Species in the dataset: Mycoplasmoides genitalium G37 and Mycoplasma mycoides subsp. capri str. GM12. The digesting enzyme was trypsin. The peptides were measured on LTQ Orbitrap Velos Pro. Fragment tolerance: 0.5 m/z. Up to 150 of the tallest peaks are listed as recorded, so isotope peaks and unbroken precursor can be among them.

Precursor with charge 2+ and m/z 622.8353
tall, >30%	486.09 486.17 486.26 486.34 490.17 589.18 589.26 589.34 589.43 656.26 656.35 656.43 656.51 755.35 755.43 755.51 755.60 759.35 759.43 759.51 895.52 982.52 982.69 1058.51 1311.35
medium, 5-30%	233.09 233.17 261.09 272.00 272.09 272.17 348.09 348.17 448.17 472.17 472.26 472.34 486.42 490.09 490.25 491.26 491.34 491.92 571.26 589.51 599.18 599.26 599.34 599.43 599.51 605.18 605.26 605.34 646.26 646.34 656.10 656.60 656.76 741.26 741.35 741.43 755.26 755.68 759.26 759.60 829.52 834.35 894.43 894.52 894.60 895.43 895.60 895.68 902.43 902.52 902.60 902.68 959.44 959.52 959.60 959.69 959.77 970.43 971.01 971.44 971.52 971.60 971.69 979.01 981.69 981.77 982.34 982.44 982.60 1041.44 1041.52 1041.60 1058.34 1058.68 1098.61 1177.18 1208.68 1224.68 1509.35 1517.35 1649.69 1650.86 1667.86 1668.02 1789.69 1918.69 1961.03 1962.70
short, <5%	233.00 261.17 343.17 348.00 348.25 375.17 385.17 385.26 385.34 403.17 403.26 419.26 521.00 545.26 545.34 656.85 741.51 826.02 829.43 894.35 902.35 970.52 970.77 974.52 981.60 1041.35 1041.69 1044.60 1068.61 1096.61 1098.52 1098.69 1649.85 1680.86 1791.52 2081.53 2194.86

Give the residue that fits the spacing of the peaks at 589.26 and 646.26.
Observed 57.00, residue mass 57.02, matched to glycine (G).

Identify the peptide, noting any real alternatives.
ADVGFVGLPNAGK
Confidence: 0.99
Alternative assignments: none found

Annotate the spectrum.
343.17 = b4; 472.17 = b5-H2O; 486.26 = y5; 490.17 = b5; 571.26 = b6-H2O; 589.26 = b6; 599.34 = y6; 646.26 = b7; 656.35 = y7; 741.35 = b8-H2O; 755.43 = y8; 759.43 = b8; 902.52 = y9; 959.60 = y10; 970.43 = b10; 1041.52 = b11; 1058.51 = y11; 1098.61 = b12